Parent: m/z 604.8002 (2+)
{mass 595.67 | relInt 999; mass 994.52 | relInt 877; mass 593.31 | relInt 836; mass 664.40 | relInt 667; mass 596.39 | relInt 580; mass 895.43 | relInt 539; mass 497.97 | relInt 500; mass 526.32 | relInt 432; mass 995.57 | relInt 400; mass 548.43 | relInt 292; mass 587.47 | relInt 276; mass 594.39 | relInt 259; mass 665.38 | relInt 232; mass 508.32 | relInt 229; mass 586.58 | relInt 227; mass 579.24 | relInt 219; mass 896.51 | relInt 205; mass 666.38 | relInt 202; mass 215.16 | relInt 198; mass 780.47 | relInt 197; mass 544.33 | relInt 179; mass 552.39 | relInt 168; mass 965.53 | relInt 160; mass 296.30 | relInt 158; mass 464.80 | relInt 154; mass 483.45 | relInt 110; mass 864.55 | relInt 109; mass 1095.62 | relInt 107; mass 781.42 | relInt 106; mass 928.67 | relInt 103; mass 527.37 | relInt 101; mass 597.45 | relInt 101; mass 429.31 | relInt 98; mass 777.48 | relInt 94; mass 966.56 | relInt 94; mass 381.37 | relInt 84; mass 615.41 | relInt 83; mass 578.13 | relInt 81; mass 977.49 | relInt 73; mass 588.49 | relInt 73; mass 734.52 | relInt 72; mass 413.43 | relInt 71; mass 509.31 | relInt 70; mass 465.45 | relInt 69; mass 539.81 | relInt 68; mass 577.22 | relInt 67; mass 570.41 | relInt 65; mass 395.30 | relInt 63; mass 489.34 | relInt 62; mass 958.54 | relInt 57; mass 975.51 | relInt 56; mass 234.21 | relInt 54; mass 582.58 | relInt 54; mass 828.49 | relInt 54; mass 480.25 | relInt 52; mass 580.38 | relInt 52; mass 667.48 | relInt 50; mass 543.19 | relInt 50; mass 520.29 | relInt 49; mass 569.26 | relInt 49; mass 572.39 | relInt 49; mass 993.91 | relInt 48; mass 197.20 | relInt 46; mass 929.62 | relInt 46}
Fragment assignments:
197.20  b(2)-18
215.16  b(2)
234.21  y(2)
296.30  b(3)-18
381.37  y(3)
429.31  b(4)
497.97  y(9)(2+)
526.32  b(5)-17
527.37  b(5)-17 iso1
543.19  b(5)
548.43  y(10)(2+)
552.39  y(5)
595.67  p-18(2+)
666.38  y(6)
667.48  y(6) iso1
780.47  y(7)
781.42  y(7) iso1
828.49  b(8)
895.43  y(8)
896.51  y(8) iso1
958.54  b(9)-17
975.51  b(9)
977.49  y(9)-17
994.52  y(9)
995.57  y(9) iso1
1095.62  y(10)
Leading candidate: ITVDNNGNFSK
Confidence in the match: 0.99
Modifications: none | Molecular formula: C51H81N15O19 | Mass error: +2.1 ppm | Cleavages seen: 8 of 10 | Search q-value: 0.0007

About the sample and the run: Species listed for the study: Bathymodiolus thermophilus and Bathymodiolus azoricus. Conditions of this sample: material: gill tissue. enzyme=trypsin. Fragment masses are of low resolution, good to about 0.5 m/z.